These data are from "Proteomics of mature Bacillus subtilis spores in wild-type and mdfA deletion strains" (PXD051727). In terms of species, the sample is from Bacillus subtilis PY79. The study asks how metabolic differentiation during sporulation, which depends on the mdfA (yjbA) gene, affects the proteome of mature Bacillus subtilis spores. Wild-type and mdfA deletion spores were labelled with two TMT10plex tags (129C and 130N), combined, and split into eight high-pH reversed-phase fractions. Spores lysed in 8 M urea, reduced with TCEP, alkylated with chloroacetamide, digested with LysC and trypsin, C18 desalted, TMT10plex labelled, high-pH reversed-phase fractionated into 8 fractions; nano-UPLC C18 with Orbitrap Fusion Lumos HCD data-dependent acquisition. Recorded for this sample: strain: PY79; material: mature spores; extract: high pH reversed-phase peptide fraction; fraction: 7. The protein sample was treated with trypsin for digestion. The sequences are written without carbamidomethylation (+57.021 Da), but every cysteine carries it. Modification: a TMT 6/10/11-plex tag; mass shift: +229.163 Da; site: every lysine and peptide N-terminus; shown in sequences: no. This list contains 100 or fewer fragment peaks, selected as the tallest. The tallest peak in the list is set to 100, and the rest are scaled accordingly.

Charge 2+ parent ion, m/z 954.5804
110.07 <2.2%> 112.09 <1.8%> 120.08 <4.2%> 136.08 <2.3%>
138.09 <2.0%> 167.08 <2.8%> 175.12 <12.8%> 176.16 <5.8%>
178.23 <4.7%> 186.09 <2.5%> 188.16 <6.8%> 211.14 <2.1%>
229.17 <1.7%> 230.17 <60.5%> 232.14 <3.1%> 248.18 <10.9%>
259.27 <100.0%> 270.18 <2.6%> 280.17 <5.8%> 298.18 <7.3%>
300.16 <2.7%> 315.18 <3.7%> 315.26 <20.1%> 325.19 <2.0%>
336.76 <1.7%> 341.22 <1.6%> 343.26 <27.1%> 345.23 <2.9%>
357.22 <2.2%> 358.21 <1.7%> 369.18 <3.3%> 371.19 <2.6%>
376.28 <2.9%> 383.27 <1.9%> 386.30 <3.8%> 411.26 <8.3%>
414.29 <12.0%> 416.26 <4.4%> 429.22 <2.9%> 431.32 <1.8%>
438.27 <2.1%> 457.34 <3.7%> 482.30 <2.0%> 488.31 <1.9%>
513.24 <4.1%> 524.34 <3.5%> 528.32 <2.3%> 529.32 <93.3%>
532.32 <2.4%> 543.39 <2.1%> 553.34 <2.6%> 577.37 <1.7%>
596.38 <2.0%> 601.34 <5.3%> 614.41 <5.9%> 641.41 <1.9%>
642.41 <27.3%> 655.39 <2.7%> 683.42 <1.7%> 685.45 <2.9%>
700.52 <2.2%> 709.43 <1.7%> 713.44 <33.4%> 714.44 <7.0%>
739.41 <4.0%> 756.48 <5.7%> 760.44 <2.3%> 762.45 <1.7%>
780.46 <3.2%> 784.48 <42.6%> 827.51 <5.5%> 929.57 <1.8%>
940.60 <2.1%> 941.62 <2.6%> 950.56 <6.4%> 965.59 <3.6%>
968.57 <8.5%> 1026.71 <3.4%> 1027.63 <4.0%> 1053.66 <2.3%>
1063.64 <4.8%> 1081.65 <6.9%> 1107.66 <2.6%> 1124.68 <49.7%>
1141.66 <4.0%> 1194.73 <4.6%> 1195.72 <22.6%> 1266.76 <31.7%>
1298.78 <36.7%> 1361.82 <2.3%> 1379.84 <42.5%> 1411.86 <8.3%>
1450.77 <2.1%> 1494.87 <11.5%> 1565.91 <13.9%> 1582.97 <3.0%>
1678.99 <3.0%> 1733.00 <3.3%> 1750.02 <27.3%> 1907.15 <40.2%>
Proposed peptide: LADIAAPSILLGQAIGR [firm, 99%]
Chemical formula: C83[13C]4H151N22[15N]O24
Theoretical neutral mass: 1907.1407 Da
Precursor error: +2.9 ppm
Explained intensity: 63%
Backbone bonds with an ion: 15 of 16
From protein: Phosphatidylglycerol--prolipoprotein diacylglyceryl transferase (lgt, O34752)
Species: Bacillus subtilis
Stretches of unproven order: G12-Q13
Identified fragments:
R-NH3 immonium: 112.09
y1: 175.12
int GQ: 186.09
cleaved tag: 230.17
y2: 232.14
int PSI-H2O: 280.17
int PSI: 298.18
int ADI: 300.16
a1: 315.26
b1: 343.26
y3: 345.23
int ADIA: 371.19
a2: 386.30
int PSIL: 411.26
b2: 414.29
y4: 416.26
int PSILL: 524.34
b3: 529.32
y6: 601.34
a4: 614.41
b4: 642.41
a5: 685.45
b5: 713.44
y7: 714.44
a6: 756.48
b6: 784.48
y8: 827.51
y9: 940.60
b8-H2O: 950.56
b8: 968.57
y10: 1027.63
a9: 1053.66
b9-H2O: 1063.64
b9: 1081.65
y11-NH3: 1107.66
y11: 1124.68
b10: 1194.73
y12: 1195.72
y13: 1266.76
y14: 1379.84
y15: 1494.87
y16: 1565.91